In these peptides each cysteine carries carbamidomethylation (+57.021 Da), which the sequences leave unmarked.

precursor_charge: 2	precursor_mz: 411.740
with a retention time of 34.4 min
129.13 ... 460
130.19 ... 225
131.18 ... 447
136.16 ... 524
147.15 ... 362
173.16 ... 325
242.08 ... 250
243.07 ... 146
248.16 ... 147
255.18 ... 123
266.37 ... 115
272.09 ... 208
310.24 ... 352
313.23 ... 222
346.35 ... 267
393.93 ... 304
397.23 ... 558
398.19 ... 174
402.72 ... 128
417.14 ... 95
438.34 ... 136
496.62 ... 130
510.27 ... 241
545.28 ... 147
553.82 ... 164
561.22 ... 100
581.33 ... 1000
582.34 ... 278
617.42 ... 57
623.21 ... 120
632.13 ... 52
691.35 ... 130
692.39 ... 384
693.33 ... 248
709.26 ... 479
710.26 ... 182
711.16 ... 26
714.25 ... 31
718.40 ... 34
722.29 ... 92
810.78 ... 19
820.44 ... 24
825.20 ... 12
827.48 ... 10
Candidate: IQAISYK (prob. 0.99)
Calculated monoisotopic mass: 821.4647 Da
Intensity explained: 63%
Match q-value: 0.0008
Stretches of unproven order: none
Peak labels:
581.33: y5
397.23: y3
136.16: immonium Y
709.26: y6
129.13: y1-H2O
692.39: y6-NH3
147.15: y1
310.24: y2
582.34: y5 isotope
346.35: y6-H2O++
242.08: b2
510.27: y4
313.23: b3
710.26: y6 isotope
398.19: y3 isotope
691.35: y6-H2O
402.72: parent-H2O++

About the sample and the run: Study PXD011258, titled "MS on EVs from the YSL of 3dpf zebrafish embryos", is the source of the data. Origin (species): Danio rerio. Sample details: material: extracellular vesicles. Proteins were digested with trypsin. Instrument used: LTQ Orbitrap. Fragmentation used: HCD. Fragment masses are of low resolution, good to about 0.5 m/z.